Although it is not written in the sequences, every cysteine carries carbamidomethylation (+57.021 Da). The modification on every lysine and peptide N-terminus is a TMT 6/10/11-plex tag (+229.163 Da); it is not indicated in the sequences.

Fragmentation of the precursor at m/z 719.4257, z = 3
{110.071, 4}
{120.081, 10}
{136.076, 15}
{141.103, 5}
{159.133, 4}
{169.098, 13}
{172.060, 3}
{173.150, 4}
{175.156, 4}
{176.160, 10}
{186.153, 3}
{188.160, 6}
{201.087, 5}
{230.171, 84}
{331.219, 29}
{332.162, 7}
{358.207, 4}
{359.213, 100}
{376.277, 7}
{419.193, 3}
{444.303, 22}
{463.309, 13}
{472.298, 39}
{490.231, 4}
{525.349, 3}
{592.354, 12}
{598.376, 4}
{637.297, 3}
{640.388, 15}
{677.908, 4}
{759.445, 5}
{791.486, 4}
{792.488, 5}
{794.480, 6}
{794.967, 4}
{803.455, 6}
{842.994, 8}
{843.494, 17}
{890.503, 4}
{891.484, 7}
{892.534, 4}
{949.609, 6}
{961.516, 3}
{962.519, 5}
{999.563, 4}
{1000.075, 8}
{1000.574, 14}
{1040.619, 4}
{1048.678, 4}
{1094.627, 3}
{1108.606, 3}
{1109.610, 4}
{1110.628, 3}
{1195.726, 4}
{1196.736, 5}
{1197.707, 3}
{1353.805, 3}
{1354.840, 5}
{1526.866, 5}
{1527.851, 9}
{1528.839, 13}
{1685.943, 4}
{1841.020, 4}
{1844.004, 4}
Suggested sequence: EIPAYSAFVKESK, probability 99%
Modified residues: only the fixed ones | Precursor error: +2.6 ppm | Backbone bonds with an ion: 10 of 12 | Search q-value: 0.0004 | Neutral mass: 2155.255 Da | Order taken from the database: P3-A4, S6-A7
Fragment matches: 376.28 (y_1+ +K); 463.31 (y_2+ +S); 592.35 (y_3+ +E); 949.61 (y_4+ +K); 1048.68 (y_5+ +V); 598.38 (y_6++ +F); 1353.81 (y_8+ +SA); 842.99 (y_11++ +PAY); 359.21 (b_1+ +E); 472.30 (b_2+ +I); 640.39 (b_4+ +PA); 803.46 (b_5+ +Y); 961.52 (b_7+ +SA); 331.22 (a_1+); 444.30 (a_2+); 141.10 (internal PA-CO); 169.10 (internal PA); 332.16 (internal PAY); 419.19 (internal PAYS); 490.23 (internal PAYSA); 637.30 (internal PAYSAF); 120.08 (immonium F); 136.08 (immonium Y); 230.17 (whole tag)

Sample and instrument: Derived from Mus musculus. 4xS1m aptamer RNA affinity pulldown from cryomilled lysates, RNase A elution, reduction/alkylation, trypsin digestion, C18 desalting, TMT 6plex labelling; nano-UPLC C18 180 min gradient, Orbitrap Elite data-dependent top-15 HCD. Sample details: strain: C3H/10T1/2; material: cell lysate; extract: 4xS1m aptamer RNA pulldown, RNase A eluate. The protease here was trypsin. Spectra from LTQ Orbitrap Elite, fragmentation method HCD.